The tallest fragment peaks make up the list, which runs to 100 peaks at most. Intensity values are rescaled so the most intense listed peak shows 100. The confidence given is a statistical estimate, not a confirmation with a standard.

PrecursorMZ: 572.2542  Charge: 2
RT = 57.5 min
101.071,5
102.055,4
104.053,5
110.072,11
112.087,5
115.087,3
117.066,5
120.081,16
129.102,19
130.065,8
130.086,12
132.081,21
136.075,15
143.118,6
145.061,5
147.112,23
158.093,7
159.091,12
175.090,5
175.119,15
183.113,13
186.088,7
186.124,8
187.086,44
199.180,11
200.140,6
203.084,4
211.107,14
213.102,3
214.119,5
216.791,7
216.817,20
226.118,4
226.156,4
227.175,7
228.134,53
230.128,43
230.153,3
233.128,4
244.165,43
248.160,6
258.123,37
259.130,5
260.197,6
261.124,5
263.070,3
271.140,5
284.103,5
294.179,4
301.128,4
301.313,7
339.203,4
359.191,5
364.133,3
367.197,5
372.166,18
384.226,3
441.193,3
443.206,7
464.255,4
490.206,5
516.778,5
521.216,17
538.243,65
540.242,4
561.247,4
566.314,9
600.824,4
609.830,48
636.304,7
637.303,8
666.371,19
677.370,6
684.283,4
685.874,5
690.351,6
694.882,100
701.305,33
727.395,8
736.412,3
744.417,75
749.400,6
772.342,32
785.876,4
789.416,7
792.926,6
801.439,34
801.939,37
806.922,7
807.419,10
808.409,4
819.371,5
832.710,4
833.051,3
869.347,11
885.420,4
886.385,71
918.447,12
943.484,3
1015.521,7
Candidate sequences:
- AWNAYPYCR, probability 0.99
Modifications: none | Error: -2.5 ppm | Backbone bonds with an ion: 6 of 8 | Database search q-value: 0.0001 | Observed mass: 1142.494 Da | Residues whose order the peaks leave open: A1-W2, Y7-C8
What each peak is:
y7: 886.39
y4: 538.24
a2: 230.13
b2: 258.12
y5: 701.31
y6: 772.34
b3: 372.17
y4-NH3: 521.22
y1: 175.12
imm Y: 136.08
imm W: 159.09
b4: 443.21
y1-NH3: 158.09
imm R-NH3: 112.09
y5-NH3: 684.28
y3: 441.19
int PYC: 364.13

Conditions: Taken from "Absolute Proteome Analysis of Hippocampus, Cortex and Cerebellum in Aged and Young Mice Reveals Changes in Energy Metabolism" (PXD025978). Species sampled: Mus musculus. The sample: strain: C57BL/10J; extract: SDS lysate, MED FASP LysC and trypsin digest. Enzymatic digestion was performed using trypsin. Fragment spectra were generated by HCD and measured on Q Exactive HF.